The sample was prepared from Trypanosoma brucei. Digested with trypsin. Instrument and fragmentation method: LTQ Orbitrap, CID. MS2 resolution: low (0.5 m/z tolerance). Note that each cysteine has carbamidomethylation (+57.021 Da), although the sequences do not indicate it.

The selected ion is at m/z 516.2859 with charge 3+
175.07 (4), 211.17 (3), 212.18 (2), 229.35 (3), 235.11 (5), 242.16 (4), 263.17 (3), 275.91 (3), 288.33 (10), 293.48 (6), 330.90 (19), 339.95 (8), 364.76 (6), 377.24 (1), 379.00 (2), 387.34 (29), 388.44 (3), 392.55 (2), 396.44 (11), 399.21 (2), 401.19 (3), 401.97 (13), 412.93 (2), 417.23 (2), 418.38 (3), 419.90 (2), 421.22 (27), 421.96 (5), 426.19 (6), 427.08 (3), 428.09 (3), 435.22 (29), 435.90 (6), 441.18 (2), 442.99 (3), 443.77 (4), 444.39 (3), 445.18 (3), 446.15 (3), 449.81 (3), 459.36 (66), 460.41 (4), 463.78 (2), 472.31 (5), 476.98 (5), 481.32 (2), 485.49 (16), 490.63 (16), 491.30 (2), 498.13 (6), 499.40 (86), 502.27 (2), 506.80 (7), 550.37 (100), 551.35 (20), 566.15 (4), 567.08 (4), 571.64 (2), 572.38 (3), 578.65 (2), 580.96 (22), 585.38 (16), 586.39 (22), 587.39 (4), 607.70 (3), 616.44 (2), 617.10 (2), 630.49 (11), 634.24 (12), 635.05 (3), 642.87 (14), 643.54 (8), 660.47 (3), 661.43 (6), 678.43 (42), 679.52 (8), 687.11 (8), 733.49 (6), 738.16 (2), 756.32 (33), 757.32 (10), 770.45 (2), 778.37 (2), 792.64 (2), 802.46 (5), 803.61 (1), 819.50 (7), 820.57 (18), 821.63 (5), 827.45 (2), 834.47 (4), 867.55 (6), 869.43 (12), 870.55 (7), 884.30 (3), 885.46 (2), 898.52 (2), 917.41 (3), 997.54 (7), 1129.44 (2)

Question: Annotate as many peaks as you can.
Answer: 175.07 y1; 288.33 y2; 387.34 y3; 550.37 y4; 678.43 y5; 396.44 y6++; 642.87 y11++; 263.17 b2; 586.39 b5; 756.32 b7; 869.43 b8; 435.22 b8++; 997.54 b9; 499.40 b9++; 580.96 b10++; 630.49 b11++; 687.11 b12++; 661.43 y5-NH3; 235.11 a2; 490.63 b9-H2O++ or b9-NH3++; 388.44 y3 isotope; 551.35 y4 isotope; 587.39 b5 isotope; 679.52 y5 isotope; 757.32 b7 isotope; 870.55 b8 isotope

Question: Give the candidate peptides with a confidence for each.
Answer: YVEHGGILQYVLR
Probability correct: 0.99
Runners-up: n/a

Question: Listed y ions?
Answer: y1, y2, y3, y4, y5, y6 and y11.

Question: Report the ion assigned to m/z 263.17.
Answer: You are looking at b2 at m/z 263.17, which corresponds to the first 2 residues (YV), charge 1+.

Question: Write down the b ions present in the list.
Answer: b2, b5, b7, b8, b9, b10, b11 and b12.

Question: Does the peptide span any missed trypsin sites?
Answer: No missed cleavages.